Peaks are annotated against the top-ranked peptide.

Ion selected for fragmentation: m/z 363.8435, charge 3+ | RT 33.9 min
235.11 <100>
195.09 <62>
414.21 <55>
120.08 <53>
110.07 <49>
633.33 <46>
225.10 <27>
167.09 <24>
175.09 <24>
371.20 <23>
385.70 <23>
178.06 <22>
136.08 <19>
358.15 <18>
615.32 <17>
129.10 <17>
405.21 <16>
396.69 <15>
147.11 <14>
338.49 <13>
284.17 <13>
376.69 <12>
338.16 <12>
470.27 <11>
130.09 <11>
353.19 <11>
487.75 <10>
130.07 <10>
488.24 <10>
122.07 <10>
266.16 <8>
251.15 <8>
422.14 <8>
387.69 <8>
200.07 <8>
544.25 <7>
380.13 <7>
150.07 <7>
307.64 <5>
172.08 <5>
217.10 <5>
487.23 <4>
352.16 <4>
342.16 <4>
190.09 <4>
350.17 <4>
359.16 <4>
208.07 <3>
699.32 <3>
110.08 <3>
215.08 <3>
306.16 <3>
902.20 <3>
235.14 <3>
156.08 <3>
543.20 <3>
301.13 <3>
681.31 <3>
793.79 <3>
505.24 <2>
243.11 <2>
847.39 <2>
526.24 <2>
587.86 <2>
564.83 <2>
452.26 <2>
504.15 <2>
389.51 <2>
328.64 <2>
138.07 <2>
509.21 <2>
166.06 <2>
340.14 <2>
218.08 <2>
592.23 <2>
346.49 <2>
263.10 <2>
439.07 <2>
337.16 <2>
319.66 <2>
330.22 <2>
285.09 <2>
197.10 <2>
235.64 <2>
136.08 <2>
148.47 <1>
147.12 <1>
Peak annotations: 110.07 [imm H] | 120.08 [imm F] | 129.10 [y1-18] | 130.09 [y1-17] | 136.08 [imm Y] | 147.11 [y1] | 167.09 [int GH-28] | 195.09 [int GH] | 197.10 [int SH-28] | 225.10 [int SH] | 235.11 [a2] | 235.64 [y4^2] | 263.10 [b2] | 266.16 [y2-18] | 284.17 [y2] | 301.13 [int HY] | 342.16 [int FGH] | 353.19 [y3-18] | 358.15 [int GHY] | 371.20 [y3] | 376.69 [y6-18^2] | 385.70 [y6^2] | 405.21 [y7-18^2] | 414.21 [y7^2] | 452.26 [y4-18] | 470.27 [y4] | 487.23 [int HYVS] | 487.75 [y8^2] | 615.32 [y5-18] | 633.33 [y5]
Hits:
1. DFGHYVSHK (firm)
Formula: C50H68N14O14
Monoisotopic mass: 1088.5039 Da
Precursor mass error: +4.3 ppm
Protein's organism: Homo sapiens

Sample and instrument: Sample from Homo sapiens. Fragmentation used: HCD.